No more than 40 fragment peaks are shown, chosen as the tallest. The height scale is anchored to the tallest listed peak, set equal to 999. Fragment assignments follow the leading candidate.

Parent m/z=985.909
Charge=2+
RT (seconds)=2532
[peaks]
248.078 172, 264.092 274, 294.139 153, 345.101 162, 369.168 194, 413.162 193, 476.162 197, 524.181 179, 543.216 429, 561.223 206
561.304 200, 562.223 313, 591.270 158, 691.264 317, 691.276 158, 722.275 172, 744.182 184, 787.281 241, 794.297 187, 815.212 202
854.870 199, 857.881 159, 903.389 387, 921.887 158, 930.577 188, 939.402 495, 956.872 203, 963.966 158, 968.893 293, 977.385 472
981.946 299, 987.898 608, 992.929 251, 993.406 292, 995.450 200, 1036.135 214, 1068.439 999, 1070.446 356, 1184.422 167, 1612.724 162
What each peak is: 591.270 y(5), 939.402 y(8), 1068.439 y(9), 561.223 b(5), 903.389 b(8), 543.216 b(5)-H2O, 787.281 b(7)-NH3
Peptide candidates:
  MDNSLENVESNFEADEK (high)
Elemental formula: C80H123N21O35S
Monoisotopic mass: 1969.8211 Da
Backbone bonds with an ion: 4 of 16
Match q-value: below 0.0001

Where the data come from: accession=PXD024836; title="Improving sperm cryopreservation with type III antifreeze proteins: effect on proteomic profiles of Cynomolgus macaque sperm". Sample details: organism: Macaca fascicularis; material: sperm. Digest: trypsin. Mass spectrometer: timsTOF Pro.